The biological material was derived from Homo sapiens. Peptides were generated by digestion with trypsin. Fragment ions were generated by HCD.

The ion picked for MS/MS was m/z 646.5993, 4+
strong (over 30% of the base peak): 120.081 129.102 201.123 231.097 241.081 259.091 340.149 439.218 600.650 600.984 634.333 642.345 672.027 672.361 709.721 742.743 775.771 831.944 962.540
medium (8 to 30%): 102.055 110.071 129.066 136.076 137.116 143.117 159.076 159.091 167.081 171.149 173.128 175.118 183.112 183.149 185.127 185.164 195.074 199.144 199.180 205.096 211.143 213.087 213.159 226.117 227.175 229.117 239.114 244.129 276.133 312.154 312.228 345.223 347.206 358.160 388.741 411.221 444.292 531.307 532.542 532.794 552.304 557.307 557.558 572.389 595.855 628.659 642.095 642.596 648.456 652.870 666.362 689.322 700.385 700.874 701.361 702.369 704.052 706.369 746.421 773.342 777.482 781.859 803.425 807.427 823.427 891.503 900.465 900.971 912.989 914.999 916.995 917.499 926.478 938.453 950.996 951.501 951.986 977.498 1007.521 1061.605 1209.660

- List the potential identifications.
  1. EEVVLLTHGDSVDKVADGFKVVAR - secure, 99%

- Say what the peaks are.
  a1 102.055 | immonium H 110.071 | immonium F 120.081 | int. VV-CO 171.149 | y1 175.118 | int. VL-CO 185.164 | int. VV 199.144 | int. LL-CO 199.180 | int. EV-CO 201.123 | int. GF 205.096 | int. VL 213.159 | int. LL 227.175 | int. EV 229.117 | a2 231.097 | int. TH 239.114 | b2-H2O 241.081 | int. DK 244.129 | b2 259.091 | int. VVL 312.228 | b3-H2O 340.149 | y3 345.223 | b3 358.160 | y7++ 388.741 | b4-H2O 439.218 | y4 444.292 | y10++ 531.307 | b5-H2O 552.304 | y21++++ 557.307 | y21++++ iso1 557.558 | y5 572.389 | y17+++ 600.650 | y17+++ iso1 600.984 | y18+++ 634.333 | precursor-H2O++++ 642.095 | precursor-NH3++++ 642.345 | precursor-NH3++++ iso1 642.596 | y12++ 652.870 | y19+++ 672.027 | y19+++ iso1 672.361 | y20+++ 709.721 | y21+++ 742.743 | y22+++ 775.771 | y15++ 803.425 | y16-NH3++ 823.427 | y16++ 831.944 | y8 891.503 | y17++ 900.465 | y17++ iso1 900.971 | y18++ 950.996 | y18++ iso1 951.501 | y9 962.540 | y10 1061.605